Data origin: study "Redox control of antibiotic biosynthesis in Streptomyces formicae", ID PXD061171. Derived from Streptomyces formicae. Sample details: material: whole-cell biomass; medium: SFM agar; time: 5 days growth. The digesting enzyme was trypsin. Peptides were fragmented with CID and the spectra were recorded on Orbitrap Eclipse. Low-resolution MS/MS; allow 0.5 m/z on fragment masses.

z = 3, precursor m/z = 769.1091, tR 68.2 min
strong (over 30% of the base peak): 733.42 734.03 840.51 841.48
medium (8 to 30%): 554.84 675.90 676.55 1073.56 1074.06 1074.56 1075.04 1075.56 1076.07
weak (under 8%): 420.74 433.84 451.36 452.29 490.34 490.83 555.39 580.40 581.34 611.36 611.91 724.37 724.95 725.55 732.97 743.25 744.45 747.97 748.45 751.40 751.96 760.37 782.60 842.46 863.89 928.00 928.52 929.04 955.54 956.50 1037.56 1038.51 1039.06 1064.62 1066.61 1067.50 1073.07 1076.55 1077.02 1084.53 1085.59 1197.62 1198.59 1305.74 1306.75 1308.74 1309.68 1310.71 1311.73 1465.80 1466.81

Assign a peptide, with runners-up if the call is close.
[TMTpro]-K[TMTpro]EIELEDPYEK[TMTpro]
Confidence: almost certain
Close rivals: -

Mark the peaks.
mz,ion
451.36,y1
580.40,y2
840.51,y4
955.54,y5
1084.53,y6
1197.62,y7
433.84,b2²⁺
490.34,b3²⁺
554.84,b4²⁺
611.36,b5²⁺
675.90,b6²⁺
1465.80,b7
733.42,b7²⁺
928.00,b10²⁺
1309.68,y8-NH3
452.29,y1 iso1
581.34,y2 iso1
841.48,y4 iso1
956.50,y5 iso1
1310.71,y8-NH3 iso1

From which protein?
Chaperonin GroEL (groL, A0ABY3WTB7), residues 57 to 67 (shared; other genes: 1).

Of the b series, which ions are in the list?
b2, b3, b4, b5, b6, b7 and b10.

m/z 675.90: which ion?
Ion b6²⁺ is the peak at m/z 675.90: the first 6 residues (KEIELE), charge 2+.

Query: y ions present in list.
y1, y2, y4, y5, y6 and y7.